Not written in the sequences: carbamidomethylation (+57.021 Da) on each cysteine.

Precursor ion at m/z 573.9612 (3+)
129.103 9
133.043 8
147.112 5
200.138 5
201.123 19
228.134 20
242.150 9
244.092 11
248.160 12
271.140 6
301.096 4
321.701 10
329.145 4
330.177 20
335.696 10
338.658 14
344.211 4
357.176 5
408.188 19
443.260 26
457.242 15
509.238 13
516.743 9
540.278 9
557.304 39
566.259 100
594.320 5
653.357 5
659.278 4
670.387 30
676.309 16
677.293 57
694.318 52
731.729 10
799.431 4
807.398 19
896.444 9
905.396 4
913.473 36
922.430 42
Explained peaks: y(1)-H2O at 129.103, imm(C(cam)) at 133.043, y(1) at 147.112, internal-IN-CO at 200.138, internal-IN at 228.134, internal-LQ at 242.150, internal-QD at 244.092, y(2) at 248.160, b(2) at 330.177, b(5) 2+ at 335.696, y(6)-H2O 2+ at 338.658, internal-LQD at 357.176, y(3) at 408.188, b(3) at 443.260, b(7) 2+ at 457.242, y(4) at 509.238, y(9)-H2O 2+ at 516.743, b(4)-NH3 at 540.278, b(4) at 557.304, y(5) at 566.259, b(5)-NH3 at 653.357, b(5) at 670.387, y(6)-H2O at 676.309, y(6)-NH3 at 677.293, y(6) at 694.318, y(7) at 807.398, b(7)-NH3 at 896.444, y(8)-NH3 at 905.396, b(7) at 913.473, y(8) at 922.430
Candidates, best first:
- SK(gg)INLQDLQGTCTK [99%]
Modifications: a diglycine remnant of ubiquitin on K2
Formula: C70H122N22O26S
Calculated monoisotopic mass: 1718.8621 Da
Matched intensity: 90%
Bond coverage: 12 of 13
Protein: 3-hydroxy-3-methylglutaryl-coenzyme A reductase (Hmgcr, Q01237)
Residues whose order the peaks leave open: S1-K2

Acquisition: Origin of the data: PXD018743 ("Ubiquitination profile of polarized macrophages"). Organism(s): Mus musculus. Conditions of this sample: material: macrophages; treatment: interleukin-4; extract: K-ε-GG ubiquitin remnant peptide enrichment. Digestion was done with trypsin. Fragment spectra were generated by HCD and measured on Q Exactive.